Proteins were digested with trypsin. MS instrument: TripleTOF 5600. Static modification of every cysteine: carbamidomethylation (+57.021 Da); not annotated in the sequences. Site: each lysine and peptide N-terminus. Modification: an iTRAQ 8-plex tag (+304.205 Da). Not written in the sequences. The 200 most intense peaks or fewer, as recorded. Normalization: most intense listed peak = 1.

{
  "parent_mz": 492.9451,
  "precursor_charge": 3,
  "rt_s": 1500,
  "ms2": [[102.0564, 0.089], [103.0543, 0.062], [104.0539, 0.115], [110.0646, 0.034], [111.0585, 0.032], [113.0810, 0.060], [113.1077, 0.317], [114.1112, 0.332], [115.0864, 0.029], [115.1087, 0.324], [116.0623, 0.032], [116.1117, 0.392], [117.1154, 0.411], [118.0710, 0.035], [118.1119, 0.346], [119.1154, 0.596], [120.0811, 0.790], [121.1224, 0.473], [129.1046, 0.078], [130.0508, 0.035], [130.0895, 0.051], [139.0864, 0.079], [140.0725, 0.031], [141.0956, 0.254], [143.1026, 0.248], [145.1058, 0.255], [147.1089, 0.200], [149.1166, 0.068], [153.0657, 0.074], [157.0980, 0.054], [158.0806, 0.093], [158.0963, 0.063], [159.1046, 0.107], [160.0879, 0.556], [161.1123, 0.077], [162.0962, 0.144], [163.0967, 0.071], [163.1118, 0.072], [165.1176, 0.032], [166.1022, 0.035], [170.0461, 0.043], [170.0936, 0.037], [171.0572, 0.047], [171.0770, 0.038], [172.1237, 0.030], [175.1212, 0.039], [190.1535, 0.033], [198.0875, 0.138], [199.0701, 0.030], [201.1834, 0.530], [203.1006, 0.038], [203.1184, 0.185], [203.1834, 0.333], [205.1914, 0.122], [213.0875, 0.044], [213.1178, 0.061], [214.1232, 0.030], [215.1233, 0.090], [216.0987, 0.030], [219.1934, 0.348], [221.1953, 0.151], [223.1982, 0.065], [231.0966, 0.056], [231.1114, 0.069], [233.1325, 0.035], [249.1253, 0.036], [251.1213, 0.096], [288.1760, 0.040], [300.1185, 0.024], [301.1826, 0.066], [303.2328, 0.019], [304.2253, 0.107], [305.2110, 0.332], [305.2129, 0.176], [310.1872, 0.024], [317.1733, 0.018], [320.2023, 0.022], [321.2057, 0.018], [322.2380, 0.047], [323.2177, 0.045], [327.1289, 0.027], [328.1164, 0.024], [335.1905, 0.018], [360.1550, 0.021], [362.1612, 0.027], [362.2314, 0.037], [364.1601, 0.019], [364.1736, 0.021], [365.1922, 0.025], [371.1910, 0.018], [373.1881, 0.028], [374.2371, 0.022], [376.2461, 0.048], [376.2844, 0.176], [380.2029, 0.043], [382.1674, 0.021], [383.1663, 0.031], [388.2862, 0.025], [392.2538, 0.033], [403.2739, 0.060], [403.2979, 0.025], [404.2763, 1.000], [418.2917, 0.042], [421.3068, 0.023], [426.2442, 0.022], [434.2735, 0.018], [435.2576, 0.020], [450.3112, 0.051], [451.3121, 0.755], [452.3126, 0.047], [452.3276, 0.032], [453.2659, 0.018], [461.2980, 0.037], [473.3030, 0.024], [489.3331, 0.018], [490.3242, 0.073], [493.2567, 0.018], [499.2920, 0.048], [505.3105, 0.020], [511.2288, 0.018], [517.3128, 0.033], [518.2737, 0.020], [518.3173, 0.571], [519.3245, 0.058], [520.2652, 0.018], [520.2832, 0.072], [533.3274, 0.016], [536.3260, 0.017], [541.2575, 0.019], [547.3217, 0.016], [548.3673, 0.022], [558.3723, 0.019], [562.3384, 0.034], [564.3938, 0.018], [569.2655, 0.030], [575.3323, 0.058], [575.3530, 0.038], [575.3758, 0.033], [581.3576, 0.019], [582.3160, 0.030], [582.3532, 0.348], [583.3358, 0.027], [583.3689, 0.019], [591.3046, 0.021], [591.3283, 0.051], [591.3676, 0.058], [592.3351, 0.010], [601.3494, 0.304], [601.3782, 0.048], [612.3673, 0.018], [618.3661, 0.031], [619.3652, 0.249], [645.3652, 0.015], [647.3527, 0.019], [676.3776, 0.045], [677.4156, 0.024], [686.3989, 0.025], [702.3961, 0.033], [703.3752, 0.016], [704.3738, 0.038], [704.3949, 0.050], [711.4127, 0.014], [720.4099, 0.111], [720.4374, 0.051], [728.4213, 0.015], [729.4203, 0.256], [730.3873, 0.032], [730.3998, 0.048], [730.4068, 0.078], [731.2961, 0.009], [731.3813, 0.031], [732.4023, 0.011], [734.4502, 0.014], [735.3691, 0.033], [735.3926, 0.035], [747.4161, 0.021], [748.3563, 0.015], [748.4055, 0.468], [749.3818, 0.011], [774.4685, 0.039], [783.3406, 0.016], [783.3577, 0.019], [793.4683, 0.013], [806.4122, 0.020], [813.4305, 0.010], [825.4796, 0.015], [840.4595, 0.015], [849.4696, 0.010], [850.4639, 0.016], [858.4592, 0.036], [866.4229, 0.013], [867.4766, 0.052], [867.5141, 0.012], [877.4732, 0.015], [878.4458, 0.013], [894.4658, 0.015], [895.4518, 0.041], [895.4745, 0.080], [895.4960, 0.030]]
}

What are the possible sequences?
1) VNTEFMK	secure

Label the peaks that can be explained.
immonium M = 104.0539; tag reporter = 113.1077; tag reporter = 114.1112; tag reporter = 115.1087; tag reporter = 116.1117; tag reporter = 117.1154; tag reporter = 118.1119; tag reporter = 119.1154; tag reporter = 121.1224; intact tag = 305.2110; a_1 = 376.2844; b_1 = 404.2763; y_1 = 451.3121; y_1 isotope = 452.3126; a_2 = 490.3242; b_2 = 518.3173; b_2 isotope = 519.3245; y_2 = 582.3532; a_3 = 591.3676; b_3-H2O = 601.3494; b_3 = 619.3652; y_3-H2O = 711.4127; a_4 = 720.4099; y_3 = 729.4203; b_4-H2O = 730.3998; b_4-NH3 = 731.3813; b_4 = 748.4055; y_4 = 858.4592; a_5 = 867.4766; b_5-NH3 = 878.4458; b_5 = 895.4745

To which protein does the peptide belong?
Tripeptidyl-peptidase 1 (Tpp1, O89023), residues 339 to 345 (shared; other genes: 1).

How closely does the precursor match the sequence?
From the calculated m/z, 492.9495, an error of -9.0 ppm follows.